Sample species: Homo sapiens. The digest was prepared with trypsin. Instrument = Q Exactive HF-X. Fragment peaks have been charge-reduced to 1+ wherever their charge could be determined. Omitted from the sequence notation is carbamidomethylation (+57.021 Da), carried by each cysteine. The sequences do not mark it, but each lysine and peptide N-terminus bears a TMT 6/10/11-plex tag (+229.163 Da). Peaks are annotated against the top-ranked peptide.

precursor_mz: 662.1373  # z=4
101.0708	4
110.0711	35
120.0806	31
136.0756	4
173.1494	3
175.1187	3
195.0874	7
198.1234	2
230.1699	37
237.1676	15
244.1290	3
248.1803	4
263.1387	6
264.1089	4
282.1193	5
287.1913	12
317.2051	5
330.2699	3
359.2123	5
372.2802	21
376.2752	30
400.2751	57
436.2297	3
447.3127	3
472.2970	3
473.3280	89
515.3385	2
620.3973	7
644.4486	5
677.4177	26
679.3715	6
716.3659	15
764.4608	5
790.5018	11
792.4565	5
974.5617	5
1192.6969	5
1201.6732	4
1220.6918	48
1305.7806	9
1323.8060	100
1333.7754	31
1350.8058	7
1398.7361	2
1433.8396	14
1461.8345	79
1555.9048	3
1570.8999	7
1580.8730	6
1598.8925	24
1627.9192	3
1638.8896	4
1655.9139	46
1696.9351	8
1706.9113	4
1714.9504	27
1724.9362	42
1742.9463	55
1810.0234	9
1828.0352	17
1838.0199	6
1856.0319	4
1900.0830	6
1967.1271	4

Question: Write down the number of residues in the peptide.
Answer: It contains 17 residues.

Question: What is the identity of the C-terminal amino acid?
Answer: Lysine (K)

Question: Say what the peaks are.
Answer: 101.0708 (Imm-Q), 110.0711 (Imm-H), 120.0806 (Imm-F), 195.0874 (internal HG), 230.1699 (intact tag), 237.1676 (y2 2+), 264.1089 (internal HGS-H2O), 282.1193 (internal HGS), 359.2123 (b1), 376.2752 (y1), 436.2297 (internal LQHG), 472.2970 (b2), 473.3280 (y2), 620.3973 (y3), 677.4177 (y4), 716.3659 (b4), 790.5018 (y5), 1192.6969 (a6), 1220.6918 (b6), 1305.7806 (a7), 1333.7754 (b7), 1433.8396 (a8), 1461.8345 (b8), 1570.8999 (a9), 1580.8730 (b9-H2O), 1598.8925 (b9), 1627.9192 (a10), 1638.8896 (b10-NH3), 1655.9139 (b10), 1714.9504 (a11), 1724.9362 (b11-H2O), 1742.9463 (b11), 1828.0352 (a12), 1838.0199 (b12-H2O), 1856.0319 (b12)

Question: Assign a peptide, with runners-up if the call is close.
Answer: ELEDFKLQHGSILGFPK
Match probability: 0.99

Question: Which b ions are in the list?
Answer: b1, b2, b4, b6, b7, b8, b9, b10, b11 and b12.

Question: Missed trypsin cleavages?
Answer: 1, located after K6.

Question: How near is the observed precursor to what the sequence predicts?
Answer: The calculated m/z comes out at 662.1372, for an error of +0.1 ppm.

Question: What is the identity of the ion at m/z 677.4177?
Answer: The peak at m/z 677.4177 is the ion y4, which here means the last 4 residues (GFPK), charge 1+.